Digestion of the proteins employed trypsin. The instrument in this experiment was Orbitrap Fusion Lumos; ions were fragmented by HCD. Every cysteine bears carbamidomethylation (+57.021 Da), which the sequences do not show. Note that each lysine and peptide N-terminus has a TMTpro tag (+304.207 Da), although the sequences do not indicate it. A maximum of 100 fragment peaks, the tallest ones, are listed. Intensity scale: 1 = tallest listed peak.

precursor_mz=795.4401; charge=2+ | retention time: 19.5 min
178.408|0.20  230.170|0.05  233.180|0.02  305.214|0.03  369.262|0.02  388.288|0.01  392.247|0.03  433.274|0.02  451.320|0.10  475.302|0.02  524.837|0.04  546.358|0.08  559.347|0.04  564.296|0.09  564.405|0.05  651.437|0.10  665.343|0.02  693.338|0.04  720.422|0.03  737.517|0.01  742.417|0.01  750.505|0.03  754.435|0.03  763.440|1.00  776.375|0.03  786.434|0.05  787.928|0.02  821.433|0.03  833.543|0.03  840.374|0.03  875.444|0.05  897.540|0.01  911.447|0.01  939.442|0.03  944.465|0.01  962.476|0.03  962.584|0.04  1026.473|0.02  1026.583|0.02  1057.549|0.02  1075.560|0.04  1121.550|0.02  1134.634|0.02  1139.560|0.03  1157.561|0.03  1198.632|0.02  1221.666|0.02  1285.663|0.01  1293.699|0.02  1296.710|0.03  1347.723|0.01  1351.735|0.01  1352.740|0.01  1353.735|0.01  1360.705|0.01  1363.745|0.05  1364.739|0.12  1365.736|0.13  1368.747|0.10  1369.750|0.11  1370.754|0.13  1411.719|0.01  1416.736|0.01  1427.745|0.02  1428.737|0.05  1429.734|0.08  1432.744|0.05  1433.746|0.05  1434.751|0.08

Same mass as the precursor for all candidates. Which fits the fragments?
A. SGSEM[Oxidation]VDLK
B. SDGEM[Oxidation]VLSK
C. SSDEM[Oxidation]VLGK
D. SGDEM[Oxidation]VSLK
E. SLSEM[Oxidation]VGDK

D fits best. Matched b and y ions stand at 8 for A, 12 for B, 4 for C, 14 for D and 4 for E.

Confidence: firm, 99%
Identified fragments:
* 305.214 = tag ion
* 392.247 = b1
* 451.320 = y1
* 564.296 = b3
* 564.405 = y2
* 651.437 = y3
* 665.343 = a4
* 693.338 = b4
* 750.505 = y4
* 763.440 = prec-CH4SO++
* 776.375 = b5-CH4SO
* 786.434 = prec-H2O++
* 833.543 = y5-CH4SO
* 840.374 = b5
* 875.444 = b6-CH4SO
* 897.540 = y5
* 911.447 = a6
* 939.442 = b6
* 962.476 = b7-CH4SO
* 962.584 = y6-CH4SO
* 1026.473 = b7
* 1026.583 = y6
* 1075.560 = b8-CH4SO
* 1121.550 = b8-H2O
* 1134.634 = y8-CH4SO
* 1139.560 = b8
* 1198.632 = y8